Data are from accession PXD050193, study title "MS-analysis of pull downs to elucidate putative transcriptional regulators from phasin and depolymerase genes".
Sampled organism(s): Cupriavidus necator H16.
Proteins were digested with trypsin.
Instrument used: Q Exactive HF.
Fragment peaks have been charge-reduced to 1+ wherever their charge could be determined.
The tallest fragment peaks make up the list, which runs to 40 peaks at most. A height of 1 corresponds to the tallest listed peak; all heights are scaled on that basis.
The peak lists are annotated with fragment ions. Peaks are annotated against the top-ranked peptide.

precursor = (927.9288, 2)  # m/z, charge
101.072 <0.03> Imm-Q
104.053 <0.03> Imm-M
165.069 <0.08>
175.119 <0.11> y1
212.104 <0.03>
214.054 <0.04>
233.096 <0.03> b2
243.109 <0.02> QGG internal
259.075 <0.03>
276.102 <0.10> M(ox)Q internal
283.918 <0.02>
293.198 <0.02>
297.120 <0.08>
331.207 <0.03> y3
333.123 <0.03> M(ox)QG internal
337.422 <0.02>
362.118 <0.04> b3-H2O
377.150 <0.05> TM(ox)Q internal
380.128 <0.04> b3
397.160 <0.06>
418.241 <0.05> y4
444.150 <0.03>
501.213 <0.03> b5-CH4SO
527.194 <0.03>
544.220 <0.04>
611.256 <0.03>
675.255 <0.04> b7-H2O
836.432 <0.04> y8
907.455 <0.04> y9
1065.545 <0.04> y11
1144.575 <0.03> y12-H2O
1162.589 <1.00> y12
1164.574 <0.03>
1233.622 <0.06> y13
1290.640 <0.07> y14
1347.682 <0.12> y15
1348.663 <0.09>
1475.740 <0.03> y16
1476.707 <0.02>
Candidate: MTM(ox)QGGAPGTATMSVSGVR, strong, 90%; or M(ox)TMQGGAPGTATMSVSGVR, very weak, 10%
Positional isomers that this scan does not fully resolve.
Chemical formula: C73H127N23O27S3
Monoisotopic mass: 1853.8434 Da
Precursor error: -0.2 ppm
Bonds covered: 12 of 18
Source protein: Membrane protein (H16_A0993, Q0KCY5)
Location: 53-71
Taxon: Cupriavidus necator
Observed mass: 1853.843 Da